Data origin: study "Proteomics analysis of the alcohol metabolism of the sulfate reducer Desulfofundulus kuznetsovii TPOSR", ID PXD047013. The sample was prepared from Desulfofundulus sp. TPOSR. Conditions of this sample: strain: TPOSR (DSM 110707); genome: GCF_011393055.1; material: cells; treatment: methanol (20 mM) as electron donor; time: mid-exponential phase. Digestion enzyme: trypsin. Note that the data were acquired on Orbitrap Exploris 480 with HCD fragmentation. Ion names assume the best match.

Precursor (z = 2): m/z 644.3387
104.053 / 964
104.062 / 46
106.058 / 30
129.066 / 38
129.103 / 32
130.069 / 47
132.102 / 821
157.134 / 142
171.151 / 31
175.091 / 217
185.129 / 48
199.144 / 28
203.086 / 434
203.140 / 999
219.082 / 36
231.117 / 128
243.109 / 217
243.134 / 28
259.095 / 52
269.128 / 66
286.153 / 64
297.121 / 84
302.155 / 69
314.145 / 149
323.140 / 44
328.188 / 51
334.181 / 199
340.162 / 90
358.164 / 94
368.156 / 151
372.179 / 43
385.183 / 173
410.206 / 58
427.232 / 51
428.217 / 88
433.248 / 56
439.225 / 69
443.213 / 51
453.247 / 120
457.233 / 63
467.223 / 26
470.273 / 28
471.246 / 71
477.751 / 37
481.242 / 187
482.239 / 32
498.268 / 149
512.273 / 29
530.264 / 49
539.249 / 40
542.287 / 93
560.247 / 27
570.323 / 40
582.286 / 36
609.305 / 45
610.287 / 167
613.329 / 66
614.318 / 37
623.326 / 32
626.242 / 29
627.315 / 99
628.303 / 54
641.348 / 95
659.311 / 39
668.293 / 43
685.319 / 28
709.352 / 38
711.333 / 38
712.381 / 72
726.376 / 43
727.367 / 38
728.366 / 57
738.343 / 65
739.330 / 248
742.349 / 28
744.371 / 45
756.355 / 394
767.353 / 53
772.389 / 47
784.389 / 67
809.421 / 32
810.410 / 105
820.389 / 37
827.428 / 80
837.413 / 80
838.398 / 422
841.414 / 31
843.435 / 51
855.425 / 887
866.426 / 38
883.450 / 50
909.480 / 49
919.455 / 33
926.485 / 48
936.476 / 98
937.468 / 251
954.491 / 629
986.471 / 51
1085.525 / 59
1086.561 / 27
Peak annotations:
* 132.102 = y1
* 203.140 = y2
* 334.181 = y3
* 433.248 = y4
* 129.066 = b2
* 243.109 = b3
* 314.145 = b4
* 385.183 = b5
* 498.268 = b6
* 627.315 = b7
* 756.355 = b8
* 855.425 = b9
* 954.491 = b10
* 1085.525 = b11
* 185.129 = y2-H2O
* 772.389 = y7-H2O
* 297.121 = b4-NH3
* 368.156 = b5-NH3
* 481.242 = b6-NH3
* 609.305 = b7-H2O
* 610.287 = b7-NH3
* 738.343 = b8-H2O
* 739.330 = b8-NH3
* 837.413 = b9-H2O
* 838.398 = b9-NH3
* 936.476 = b10-H2O
* 937.468 = b10-NH3
* 286.153 = a4
* 470.273 = a6
* 827.428 = a9
* 171.151 = internal-VV-CO
* 175.091 = internal-MA-CO
* 199.144 = internal-VV
* 203.086 = internal-MA
* 231.117 = internal-VM
* 243.134 = internal-LE
* 259.095 = internal-EE
* 302.155 = internal-VMA
* 328.188 = internal-EVV
* 358.164 = internal-EEV
* 372.179 = internal-LEE
* 443.213 = internal-ALEE
* 457.233 = internal-EEVV
* 471.246 = internal-LEEV
* 104.053 = imm M
Best hit: AGNAALEEVVMAL (0.50); AGNAAIEEVVMAL (0.50)
These differ only by I and L, which have the same mass.